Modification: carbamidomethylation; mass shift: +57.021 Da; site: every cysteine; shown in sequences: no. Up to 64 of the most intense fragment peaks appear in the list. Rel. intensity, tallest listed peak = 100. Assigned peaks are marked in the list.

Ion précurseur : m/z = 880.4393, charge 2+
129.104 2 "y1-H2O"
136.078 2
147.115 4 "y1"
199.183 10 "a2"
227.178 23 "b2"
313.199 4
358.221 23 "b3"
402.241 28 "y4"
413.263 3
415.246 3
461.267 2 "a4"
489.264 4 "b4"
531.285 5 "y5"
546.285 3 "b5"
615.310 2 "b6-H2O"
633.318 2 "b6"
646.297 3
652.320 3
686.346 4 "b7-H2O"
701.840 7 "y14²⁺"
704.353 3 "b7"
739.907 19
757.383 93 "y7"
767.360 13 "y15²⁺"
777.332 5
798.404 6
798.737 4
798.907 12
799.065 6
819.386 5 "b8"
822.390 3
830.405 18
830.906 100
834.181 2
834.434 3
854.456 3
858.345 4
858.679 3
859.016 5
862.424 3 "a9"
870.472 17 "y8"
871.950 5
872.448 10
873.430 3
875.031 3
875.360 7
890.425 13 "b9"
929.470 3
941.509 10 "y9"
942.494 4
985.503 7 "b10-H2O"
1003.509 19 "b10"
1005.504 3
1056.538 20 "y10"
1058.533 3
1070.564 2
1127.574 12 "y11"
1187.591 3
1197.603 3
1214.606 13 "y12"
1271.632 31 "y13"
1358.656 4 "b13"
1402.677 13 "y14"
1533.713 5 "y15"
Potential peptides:
- LLMMGSADALPEEPSAK, probability 0.99
Chemical formula: C75H126N18O26S2 | Monoisotopic mass: 1758.8532 Da | Error: +6.2 ppm | Bonds covered: 12 of 16 | Source protein: Ubiquitin carboxyl-terminal hydrolase 14 (USP14, P54578) | Precursor neutral mass: 1758.864 Da | Order not fixed by the main ion series: P11-E12, P14-A16

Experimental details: organism=Homo sapiens. These are HCD spectra.